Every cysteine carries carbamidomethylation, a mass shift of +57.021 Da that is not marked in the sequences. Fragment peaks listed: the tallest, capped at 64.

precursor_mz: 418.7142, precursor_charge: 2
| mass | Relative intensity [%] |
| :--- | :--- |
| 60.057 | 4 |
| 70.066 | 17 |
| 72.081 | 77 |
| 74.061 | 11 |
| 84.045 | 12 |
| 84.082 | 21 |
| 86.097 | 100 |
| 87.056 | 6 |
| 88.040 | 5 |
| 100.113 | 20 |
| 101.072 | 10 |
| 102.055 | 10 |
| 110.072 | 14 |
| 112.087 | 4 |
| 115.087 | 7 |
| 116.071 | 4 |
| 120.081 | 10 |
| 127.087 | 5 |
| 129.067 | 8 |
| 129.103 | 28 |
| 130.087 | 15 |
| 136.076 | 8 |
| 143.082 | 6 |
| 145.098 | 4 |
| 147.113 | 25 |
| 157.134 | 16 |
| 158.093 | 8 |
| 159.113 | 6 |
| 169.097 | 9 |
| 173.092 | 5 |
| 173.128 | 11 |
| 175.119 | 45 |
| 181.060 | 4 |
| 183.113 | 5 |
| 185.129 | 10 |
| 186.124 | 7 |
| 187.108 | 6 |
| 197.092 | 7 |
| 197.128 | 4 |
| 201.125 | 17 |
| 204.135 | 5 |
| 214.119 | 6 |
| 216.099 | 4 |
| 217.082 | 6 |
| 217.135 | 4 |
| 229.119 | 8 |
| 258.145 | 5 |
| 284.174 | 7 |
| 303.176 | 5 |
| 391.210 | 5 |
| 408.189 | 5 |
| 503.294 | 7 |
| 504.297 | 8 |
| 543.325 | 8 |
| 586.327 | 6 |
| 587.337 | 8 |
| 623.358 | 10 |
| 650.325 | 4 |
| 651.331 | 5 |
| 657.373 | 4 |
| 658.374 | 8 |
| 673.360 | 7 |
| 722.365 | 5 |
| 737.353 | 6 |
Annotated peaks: 147.113: y1 | 204.135: y2 | 408.189: y4 | 650.325: y6 | 737.353: y7 | 187.108: b2 | 129.103: y1-18 | 130.087: y1-17 | 186.124: y2-18 | 169.097: b2-18 | 159.113: a2 | 72.081: imm V | 84.045: imm E-18 | 84.082: imm K-17 | 86.097: imm L/I | 102.055: imm E
Potential peptides: {"VSLEM[+15.9949]GGK": 0.98}
Modified residues: oxidation on M5 | Intensity explained: 46% | Backbone bonds with an ion: 5 of 7 | Taxon: Caenorhabditis elegans | Neutral mass: 835.414 Da

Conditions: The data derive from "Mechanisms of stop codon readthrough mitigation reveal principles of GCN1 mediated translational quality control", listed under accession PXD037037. Organisms in this study: Caenorhabditis elegans and Homo sapiens. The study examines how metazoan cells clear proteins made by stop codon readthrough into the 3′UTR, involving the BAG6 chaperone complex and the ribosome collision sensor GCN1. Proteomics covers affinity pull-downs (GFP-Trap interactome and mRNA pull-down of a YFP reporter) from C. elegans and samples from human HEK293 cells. Proteins were subjected to digestion with trypsin. Instrument and fragmentation method: Q Exactive HF, HCD.